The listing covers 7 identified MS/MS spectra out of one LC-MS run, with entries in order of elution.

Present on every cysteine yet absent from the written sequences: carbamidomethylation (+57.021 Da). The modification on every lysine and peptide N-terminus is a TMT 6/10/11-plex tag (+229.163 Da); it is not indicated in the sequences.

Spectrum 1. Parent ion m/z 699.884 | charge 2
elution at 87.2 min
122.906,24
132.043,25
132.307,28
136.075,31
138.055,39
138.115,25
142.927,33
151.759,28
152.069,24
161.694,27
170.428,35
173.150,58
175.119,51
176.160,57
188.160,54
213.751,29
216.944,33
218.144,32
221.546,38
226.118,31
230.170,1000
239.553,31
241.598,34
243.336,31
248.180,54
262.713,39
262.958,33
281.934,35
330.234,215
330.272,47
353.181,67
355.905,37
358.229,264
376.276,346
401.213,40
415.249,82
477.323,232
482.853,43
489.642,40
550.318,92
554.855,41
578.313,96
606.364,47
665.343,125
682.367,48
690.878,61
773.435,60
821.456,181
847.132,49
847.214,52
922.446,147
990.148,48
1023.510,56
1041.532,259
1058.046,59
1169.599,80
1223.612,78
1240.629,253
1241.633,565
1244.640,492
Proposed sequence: QGYSQETK (prob. 99%)
Modifications: only the fixed ones | Calculated mass: 1397.7556 Da | Precursor neutral mass: 1397.753 Da | Order not fixed by the main ion series: none
Marked peaks: imm(Y) (136.075), cleaved tag (230.170), a1 (330.234), b1 (358.229), y1 (376.276), b2 (415.249), y2 (477.323), a3 (550.318), b3 (578.313), y3 (606.364), b4 (665.343), prec-18(2+) (690.878), y5 (821.456), b6 (922.446), y7 (1041.532)

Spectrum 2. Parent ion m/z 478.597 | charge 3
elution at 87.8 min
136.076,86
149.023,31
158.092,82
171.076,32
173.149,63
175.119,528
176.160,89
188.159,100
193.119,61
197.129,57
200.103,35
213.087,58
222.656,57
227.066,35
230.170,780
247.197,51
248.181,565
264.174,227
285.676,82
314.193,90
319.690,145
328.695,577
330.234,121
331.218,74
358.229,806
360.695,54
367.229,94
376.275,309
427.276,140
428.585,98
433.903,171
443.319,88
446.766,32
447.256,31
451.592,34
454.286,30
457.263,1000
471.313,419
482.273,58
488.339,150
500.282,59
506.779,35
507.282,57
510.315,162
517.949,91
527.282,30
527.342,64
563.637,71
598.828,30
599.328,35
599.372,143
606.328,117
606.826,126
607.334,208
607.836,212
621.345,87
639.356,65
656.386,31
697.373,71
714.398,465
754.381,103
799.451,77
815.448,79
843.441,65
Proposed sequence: QLQDEM[Oxidation]LRR (prob. 99%)
Modifications: oxidation on M6 | Calculated mass: 1432.7659 Da | Precursor neutral mass: 1432.769 Da | Order not fixed by the main ion series: none
Marked peaks: y1-17 (158.092), y1 (175.119), y3(2+) (222.656), cleaved tag (230.170), y2-17 (314.193), y5-64(2+) (328.695), a1 (330.234), y2 (331.218), b1 (358.229), y5(2+) (360.695), y3-17 (427.276), a2 (443.319), b2-17 (454.286), prec-64(3+) (457.263), b2 (471.313), y4-64 (527.342), b3 (599.372), y5-64 (656.386), b4-17 (697.373), b4 (714.398), a5 (815.448), b5 (843.441)

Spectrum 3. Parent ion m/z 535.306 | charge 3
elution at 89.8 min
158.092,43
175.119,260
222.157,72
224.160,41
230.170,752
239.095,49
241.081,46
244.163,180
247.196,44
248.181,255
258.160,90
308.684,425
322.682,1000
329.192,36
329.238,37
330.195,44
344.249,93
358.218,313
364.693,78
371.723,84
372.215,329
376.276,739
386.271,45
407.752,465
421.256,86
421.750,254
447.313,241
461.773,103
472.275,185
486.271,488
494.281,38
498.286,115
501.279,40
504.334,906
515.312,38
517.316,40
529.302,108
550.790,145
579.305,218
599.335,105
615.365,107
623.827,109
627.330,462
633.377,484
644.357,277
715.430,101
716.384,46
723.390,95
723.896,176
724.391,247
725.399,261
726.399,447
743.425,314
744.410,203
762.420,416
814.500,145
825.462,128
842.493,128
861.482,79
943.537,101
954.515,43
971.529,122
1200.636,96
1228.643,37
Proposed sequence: REEVVEEGAK (prob. 99%)
Modifications: only the fixed ones | Calculated mass: 1602.8983 Da | Precursor neutral mass: 1602.896 Da | Order not fixed by the main ion series: none
Marked peaks: y2(2+) (224.160), cleaved tag (230.170), b2(2+) (258.160), b3(2+) (322.682), b4(2+) (372.215), y1 (376.276), b1 (386.271), b5(2+) (421.750), y2 (447.313), b6(2+) (486.271), b2-17 (498.286), y3 (504.334), b2 (515.312), prec-18(3+) (529.302), b7(2+) (550.790), b8(2+) (579.305), y4-18 (615.365), b3-17 (627.330), y4 (633.377), b3 (644.357), a4 (715.430), b4-17 (726.399), b4 (743.425), y5-18 (744.410), y5 (762.420), a5 (814.500), b5-17 (825.462), b5 (842.493), y6 (861.482), y7-17 (943.537), b6-17 (954.515), b6 (971.529), y9-18 (1200.636), b9 (1228.643)

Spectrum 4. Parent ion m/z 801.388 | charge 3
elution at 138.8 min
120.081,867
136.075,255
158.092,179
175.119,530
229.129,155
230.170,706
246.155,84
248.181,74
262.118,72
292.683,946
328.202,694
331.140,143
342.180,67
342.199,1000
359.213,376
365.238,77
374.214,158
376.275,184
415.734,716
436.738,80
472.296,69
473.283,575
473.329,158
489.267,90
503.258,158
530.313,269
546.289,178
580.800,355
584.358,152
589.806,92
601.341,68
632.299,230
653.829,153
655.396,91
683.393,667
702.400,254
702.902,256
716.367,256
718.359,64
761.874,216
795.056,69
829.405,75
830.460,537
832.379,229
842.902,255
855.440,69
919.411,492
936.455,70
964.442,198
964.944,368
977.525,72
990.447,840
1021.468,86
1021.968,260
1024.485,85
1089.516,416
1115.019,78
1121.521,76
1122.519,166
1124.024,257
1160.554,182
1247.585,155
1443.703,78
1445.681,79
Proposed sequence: EAM[Oxidation]VAFFNSAVASAEEEQAR (prob. 99%)
Modifications: oxidation on M3 | Calculated mass: 2401.1423 Da | Precursor neutral mass: 2401.142 Da | Order not fixed by the main ion series: A2-N8, A14-E15
Marked peaks: imm(F) (120.081), y1-17 (158.092), y1 (175.119), y2-17 (229.129), cleaved tag (230.170), y2 (246.155), b1 (359.213), y3 (374.214), y4 (503.258), y5 (632.299), b5-64 (683.393), b6-64 (830.460), y7 (832.379), y8 (919.411), b7-64 (977.525), y9 (990.447), y10 (1089.516), y11 (1160.554), y12 (1247.585)

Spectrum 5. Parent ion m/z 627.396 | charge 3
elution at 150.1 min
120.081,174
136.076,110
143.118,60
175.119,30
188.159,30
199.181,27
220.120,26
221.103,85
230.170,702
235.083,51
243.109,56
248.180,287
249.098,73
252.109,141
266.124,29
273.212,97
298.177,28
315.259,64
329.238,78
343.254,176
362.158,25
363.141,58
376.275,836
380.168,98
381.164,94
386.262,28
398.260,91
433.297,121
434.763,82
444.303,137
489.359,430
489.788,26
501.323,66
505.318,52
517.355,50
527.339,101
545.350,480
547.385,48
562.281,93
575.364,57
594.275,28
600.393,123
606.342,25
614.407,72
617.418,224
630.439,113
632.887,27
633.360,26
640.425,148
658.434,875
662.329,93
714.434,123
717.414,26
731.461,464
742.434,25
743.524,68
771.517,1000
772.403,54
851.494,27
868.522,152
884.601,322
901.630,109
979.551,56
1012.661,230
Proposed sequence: LTTLLLQHNQIK (prob. 99%)
Modifications: only the fixed ones | Calculated mass: 1879.1661 Da | Precursor neutral mass: 1879.166 Da | Order not fixed by the main ion series: none
Marked peaks: cleaved tag (230.170), NQ internal (243.109), HN internal (252.109), QH internal (266.124), a1 (315.259), b1 (343.254), y1 (376.275), QHN internal (380.168), y5(2+) (434.763), b2 (444.303), y2 (489.359), a3 (517.355), b3-18 (527.339), b3 (545.350), b8(2+) (575.364), y3-17 (600.393), y3 (617.418), a4 (630.439), b4-18 (640.425), b4 (658.434), y4-17 (714.434), y4 (731.461), a5 (743.524), b5 (771.517), y5-17 (851.494), y5 (868.522), b6 (884.601), y6-17 (979.551), b7 (1012.661)

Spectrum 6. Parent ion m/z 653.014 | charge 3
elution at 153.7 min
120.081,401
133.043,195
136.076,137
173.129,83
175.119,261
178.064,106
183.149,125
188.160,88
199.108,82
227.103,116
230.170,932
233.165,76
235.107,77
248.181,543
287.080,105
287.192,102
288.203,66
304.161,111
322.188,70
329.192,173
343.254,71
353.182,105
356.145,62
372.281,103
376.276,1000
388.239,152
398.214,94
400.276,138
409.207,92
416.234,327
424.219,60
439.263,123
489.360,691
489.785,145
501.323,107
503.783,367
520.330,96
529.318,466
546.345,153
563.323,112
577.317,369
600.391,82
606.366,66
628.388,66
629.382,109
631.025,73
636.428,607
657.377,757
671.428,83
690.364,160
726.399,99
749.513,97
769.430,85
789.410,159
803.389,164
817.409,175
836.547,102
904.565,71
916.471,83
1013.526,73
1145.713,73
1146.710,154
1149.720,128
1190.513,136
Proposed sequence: GELQCCGSSLFLK (prob. 99%)
Modifications: only the fixed ones | Calculated mass: 1956.0214 Da | Precursor neutral mass: 1956.020 Da | Order not fixed by the main ion series: C6-S8
Marked peaks: imm(F) (120.081), imm(C(cam)) (133.043), cleaved tag (230.170), b1 (287.192), y1 (376.276), a2 (388.239), b2 (416.234), y2 (489.360), a3 (501.323), b3 (529.318), a4 (629.382), y3 (636.428), b4 (657.377), y4 (749.513), a5 (789.410), b5 (817.409), y5 (836.547), b9-18 (1190.513)

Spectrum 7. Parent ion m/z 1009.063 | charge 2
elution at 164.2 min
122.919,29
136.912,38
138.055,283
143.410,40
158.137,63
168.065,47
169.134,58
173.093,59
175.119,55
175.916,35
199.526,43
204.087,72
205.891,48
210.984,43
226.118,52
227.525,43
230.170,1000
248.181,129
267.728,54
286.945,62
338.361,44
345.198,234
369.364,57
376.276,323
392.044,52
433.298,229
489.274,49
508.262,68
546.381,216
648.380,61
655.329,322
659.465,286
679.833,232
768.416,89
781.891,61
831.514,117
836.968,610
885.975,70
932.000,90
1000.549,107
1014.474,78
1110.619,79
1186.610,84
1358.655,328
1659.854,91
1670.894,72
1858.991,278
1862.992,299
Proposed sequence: DYFLFRDGDILGK (prob. 99%)
Modifications: only the fixed ones | Calculated mass: 2016.1086 Da | Precursor neutral mass: 2016.111 Da | Order not fixed by the main ion series: F5-D7, G8-D9
Marked peaks: cleaved tag (230.170), b1 (345.198), y1 (376.276), y2 (433.298), b2 (508.262), y3 (546.381), b3 (655.329), y4 (659.465), b9(2+) (679.833), b4 (768.416), y6 (831.514), y12(2+) (836.968), prec-17(2+) (1000.549), b7 (1186.610), b9 (1358.655)

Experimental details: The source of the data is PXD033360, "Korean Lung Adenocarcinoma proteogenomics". In terms of species, the sample is from Homo sapiens. Experimental condition: material: lung tissue; clinical group: never-smoker lung adenocarcinoma without EGFR or ALK alteration; extract: tryptic peptides, high-pH reversed-phase fraction, global proteome; fraction: 8. The proteins underwent trypsin digestion. Instrument: Q Exactive, HCD.